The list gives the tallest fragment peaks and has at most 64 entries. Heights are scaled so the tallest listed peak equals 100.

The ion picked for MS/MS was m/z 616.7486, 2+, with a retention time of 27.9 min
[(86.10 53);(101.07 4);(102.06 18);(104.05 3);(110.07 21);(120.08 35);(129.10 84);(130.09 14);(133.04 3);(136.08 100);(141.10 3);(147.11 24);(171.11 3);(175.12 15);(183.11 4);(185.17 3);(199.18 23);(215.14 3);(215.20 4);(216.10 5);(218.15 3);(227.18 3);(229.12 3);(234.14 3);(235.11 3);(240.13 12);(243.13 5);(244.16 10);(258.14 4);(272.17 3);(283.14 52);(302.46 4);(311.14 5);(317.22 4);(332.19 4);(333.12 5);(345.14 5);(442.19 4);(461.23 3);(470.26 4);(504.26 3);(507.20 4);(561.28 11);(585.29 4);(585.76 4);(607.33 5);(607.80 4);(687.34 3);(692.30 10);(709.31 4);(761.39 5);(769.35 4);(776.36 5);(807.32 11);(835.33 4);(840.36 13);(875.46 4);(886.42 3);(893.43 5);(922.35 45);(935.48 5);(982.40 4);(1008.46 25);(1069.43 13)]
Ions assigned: 102.06 -> Imm-E; 120.08 -> Imm-F; 129.10 -> y1-H2O; 130.09 -> y1-NH3; 133.04 -> Imm-C(cam); 136.08 -> Imm-Y; 147.11 -> y1; 218.15 -> y2; 283.14 -> a2; 311.14 -> b2; 332.19 -> y3; 461.23 -> y4; 692.30 -> y6; 807.32 -> y7; 922.35 -> y8; 1069.43 -> y9
Peptide call: YFDDC[Carbamidomethyl]AENAK
P(correct): 99%
Also possible: -
Modifications: carbamidomethylation on C5
Elemental formula: C52H73N13O20S
Calculated mass: 1231.4816 Da
Error: +0.9 ppm
Observed mass: 1231.483 Da

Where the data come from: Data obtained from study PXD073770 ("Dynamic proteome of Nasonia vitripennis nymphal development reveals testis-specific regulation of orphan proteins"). Organism(s): Nasonia vitripennis. Digestion was done with trypsin. Acquisition was done on Q Exactive HF.